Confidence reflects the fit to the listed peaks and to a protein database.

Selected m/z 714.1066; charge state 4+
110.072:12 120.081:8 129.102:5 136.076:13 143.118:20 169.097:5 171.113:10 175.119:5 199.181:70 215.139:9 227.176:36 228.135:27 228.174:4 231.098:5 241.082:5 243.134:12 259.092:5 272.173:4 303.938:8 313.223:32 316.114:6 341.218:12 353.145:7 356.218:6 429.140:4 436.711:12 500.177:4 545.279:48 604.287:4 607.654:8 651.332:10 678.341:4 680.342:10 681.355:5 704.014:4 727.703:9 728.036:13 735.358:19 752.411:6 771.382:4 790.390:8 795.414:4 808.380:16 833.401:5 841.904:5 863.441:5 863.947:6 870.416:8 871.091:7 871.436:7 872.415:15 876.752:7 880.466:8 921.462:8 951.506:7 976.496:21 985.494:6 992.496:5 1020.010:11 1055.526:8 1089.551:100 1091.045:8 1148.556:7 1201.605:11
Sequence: ILEEGMAASPEHIDVIYLHGYGWPR
Probability correct: 99%
PTMs: none
Error: +0.6 ppm
Explained intensity: 43%
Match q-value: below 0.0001
Species: Mus musculus
Observed mass: 2852.397 Da
Fragment assignments: y1 = 175.119 | y2 = 272.173 | y5 = 678.341 | y6 = 735.358 | y7 = 872.415 | y7^2 = 436.711 | y8 = 985.494 | y9 = 1148.556 | y14^2 = 863.441 | y16^2 = 976.496 | y16^3 = 651.332 | y17^2 = 1020.010 | y17^3 = 680.342 | y18^2 = 1055.526 | y18^3 = 704.014 | y19^2 = 1091.045 | y19^3 = 727.703 | y20^3 = 771.382 | y21^3 = 790.390 | y22^3 = 833.401 | b2 = 227.176 | b3 = 356.218 | a2 = 199.181 | internal EEG = 316.114 | imm(H) = 110.072 | imm(Y) = 136.076 | y19^3+i = 728.036 | y14^2+i = 863.947
Probable co-eluting peptide: IISYAQGFM(ox)LLR (2+, m/z 714.39): y6 = 752.411 | y7 = 880.466 | y8 = 951.506 | y10 = 1201.605

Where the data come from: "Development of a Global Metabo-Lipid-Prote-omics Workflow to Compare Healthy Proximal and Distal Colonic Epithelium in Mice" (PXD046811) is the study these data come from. The biological source of the sample is Mus musculus. Conditions of this sample: genotype: wild type; health: healthy. Digested with trypsin. Fragment spectra were generated by HCD and measured on Q Exactive HF-X.